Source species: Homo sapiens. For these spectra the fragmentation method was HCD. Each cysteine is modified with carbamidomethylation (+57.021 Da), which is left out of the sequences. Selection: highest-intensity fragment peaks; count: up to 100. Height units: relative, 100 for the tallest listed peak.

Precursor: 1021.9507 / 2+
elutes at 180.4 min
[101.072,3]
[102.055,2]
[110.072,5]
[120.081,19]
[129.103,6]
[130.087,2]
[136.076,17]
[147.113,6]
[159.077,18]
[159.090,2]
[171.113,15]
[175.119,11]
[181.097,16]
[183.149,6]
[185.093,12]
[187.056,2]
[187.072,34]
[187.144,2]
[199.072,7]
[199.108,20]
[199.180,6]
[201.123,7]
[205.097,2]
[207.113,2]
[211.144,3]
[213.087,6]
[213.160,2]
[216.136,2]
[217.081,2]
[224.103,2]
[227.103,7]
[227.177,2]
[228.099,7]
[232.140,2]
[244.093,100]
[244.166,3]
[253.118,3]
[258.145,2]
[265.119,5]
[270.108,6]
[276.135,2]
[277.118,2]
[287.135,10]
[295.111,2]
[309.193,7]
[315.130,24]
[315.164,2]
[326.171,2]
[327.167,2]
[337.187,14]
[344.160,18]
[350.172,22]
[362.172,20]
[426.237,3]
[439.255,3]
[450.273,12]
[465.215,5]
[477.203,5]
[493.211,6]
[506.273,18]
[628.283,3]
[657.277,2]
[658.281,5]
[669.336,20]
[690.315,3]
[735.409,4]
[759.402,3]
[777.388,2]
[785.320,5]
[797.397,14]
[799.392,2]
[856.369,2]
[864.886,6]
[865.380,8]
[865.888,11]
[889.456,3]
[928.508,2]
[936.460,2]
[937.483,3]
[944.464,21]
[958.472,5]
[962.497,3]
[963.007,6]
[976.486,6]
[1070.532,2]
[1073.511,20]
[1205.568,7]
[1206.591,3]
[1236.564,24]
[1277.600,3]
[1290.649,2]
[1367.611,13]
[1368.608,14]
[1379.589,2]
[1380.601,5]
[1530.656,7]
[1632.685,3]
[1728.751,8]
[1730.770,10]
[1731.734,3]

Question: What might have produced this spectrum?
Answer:
#1 DAGAPTYMYEFQYRPSF | confident

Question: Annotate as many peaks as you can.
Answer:
imm Q: 101.072
imm E: 102.055
imm F: 120.081
imm Y: 136.076
a2: 159.077
PT-28 internal: 171.113
PT-18 internal: 181.097
PS internal: 185.093
b2: 187.072
PT internal: 199.108
b3: 244.093
y2: 253.118
TY internal: 265.119
FQ internal: 276.135
EF internal: 277.118
a4: 287.135
YM internal: 295.111
b4: 315.130
GAPT internal: 327.167
PTY-18 internal: 344.160
y3: 350.172
PTY internal: 362.172
PTYM internal: 493.211
y4: 506.273
b7-18: 658.281
y5: 669.336
PTYMYE internal: 785.320
y6: 797.397
y13-17^2+: 856.369
y13^2+: 864.886
y13^2+ M+1: 865.380
y13^2+ M+2: 865.888
y7: 944.464
y8: 1073.511
y9: 1236.564
y10: 1367.611
y10 M+1: 1368.608

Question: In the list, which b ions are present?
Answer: b2, b3 and b4.

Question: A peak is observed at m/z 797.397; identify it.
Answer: The signal at m/z 797.397 corresponds to y6, namely the last 6 residues (QYRPSF), charge 1+.

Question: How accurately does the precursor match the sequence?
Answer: The error is -0.6 ppm relative to the theoretical m/z of 1021.9513.